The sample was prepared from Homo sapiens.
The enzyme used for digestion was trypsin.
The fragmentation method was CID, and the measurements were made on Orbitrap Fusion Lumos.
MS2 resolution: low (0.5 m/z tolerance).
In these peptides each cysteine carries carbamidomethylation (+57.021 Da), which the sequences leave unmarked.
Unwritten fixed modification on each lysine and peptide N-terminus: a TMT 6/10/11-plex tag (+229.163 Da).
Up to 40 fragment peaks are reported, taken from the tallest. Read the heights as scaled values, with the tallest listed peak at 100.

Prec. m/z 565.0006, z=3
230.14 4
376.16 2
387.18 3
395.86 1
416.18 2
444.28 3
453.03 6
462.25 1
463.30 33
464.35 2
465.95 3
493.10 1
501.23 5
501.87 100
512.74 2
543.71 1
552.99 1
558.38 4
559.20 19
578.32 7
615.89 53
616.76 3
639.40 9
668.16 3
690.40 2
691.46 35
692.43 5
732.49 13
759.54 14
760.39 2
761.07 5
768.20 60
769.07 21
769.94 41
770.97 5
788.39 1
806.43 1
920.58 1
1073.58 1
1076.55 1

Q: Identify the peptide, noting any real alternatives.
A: WKNDLDSK
Confidence: high, 99%

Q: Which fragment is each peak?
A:
| m/z | ion |
|---|---|
| 463.30 | y2 |
| 578.32 | y3 |
| 691.46 | y4 |
| 806.43 | y5 |
| 920.58 | y6 |
| 639.40 | y7^2+ |
| 416.18 | b1 |
| 387.18 | b2^2+ |
| 444.28 | b3^2+ |
| 501.87 | b4^2+ |
| 558.38 | b5^2+ |
| 615.89 | b6^2+ |
| 559.20 | prec-H2O^3+ |
| 464.35 | y2 isotope |
| 692.43 | y4 isotope |

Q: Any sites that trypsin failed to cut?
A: 1, C-terminal to K2.

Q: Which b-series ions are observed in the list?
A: b1, b2, b3, b4, b5 and b6.

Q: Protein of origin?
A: Ras-related protein Rab-38 (RAB38, P57729), residues 104 to 111.